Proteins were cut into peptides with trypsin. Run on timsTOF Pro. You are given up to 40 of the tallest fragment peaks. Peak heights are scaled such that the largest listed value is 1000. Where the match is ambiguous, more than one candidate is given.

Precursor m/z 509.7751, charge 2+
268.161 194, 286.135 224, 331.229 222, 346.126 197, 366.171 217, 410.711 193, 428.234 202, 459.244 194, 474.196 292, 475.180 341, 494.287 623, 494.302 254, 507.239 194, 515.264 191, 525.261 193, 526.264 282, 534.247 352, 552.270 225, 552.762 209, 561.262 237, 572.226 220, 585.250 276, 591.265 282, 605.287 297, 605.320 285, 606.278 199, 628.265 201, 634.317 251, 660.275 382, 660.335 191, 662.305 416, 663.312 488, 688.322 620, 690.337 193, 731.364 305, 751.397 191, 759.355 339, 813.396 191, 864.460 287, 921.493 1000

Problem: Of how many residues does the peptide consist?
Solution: Length: 9 residues.

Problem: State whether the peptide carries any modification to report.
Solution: Modifications to report: none.

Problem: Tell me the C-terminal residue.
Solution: Lysine [K].

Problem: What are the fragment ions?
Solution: y3 +AIK at 331.229, y4 +Y at 494.302, y6 +EQ at 751.397, y7 +L at 864.460, y8 +G at 921.493, b3 +PGL at 268.161, b5 +EQ at 525.261, b6 +Y at 688.322, b7 +A at 759.355, y5-NH3 at 605.320, a7 at 731.364, LEQY internal at 534.247

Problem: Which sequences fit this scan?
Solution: PGLEQYAIK, 98%

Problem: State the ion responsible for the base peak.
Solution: Ion y8 is the peak at m/z 921.493: the last 8 residues (GLEQYAIK), charge 1+.

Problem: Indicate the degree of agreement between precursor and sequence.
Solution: Theoretical m/z = 509.7820, thus error = -13.6 ppm.